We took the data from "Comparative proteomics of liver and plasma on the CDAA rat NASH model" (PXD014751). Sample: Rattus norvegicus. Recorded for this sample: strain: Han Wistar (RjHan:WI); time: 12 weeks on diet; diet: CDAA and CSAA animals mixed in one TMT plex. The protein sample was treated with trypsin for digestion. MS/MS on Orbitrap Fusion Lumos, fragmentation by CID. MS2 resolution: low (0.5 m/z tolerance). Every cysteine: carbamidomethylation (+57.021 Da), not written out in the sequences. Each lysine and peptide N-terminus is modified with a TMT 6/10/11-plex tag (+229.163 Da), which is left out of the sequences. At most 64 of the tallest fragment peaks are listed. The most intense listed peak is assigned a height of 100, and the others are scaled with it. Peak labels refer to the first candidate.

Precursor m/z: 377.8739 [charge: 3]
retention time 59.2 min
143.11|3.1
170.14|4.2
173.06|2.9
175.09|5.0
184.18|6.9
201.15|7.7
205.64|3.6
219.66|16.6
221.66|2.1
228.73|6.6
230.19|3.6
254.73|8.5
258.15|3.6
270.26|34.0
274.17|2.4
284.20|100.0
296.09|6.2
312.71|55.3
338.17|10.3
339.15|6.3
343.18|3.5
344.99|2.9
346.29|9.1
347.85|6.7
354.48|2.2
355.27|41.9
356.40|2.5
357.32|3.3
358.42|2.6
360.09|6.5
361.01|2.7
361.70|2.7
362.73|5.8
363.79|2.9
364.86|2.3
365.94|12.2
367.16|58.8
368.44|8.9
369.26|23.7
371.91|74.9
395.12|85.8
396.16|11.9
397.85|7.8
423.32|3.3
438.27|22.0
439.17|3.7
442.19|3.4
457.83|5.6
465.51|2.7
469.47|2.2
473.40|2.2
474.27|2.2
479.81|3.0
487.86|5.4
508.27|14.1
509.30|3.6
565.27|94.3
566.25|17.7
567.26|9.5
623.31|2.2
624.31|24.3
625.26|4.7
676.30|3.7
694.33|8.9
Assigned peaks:
175.09 y1
219.66 b2++
254.73 y4++
284.20 b3++
312.71 b4++
338.17 y2
367.16 b1
369.26 b5++
371.91 precursor-H2O+++
395.12 y3
396.16 y3 isotope
438.27 b2
439.17 b2 isotope
508.27 y4
509.30 y4 isotope
565.27 y5
566.25 y5 isotope
624.31 b4
625.26 b4 isotope
694.33 y6
ID: HAEGLGYR
Confidence in the match: 0.99
Close rivals: none close
Elemental formula: C47[13C]4H79N14[15N]O14; Error: -3.2 ppm; Intensity explained: 71%; Backbone bonds with an ion: 7 of 7; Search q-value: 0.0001; Organism: Rattus norvegicus; Neutral mass: 1130.600 Da; Cleavage: one end was not made by the enzyme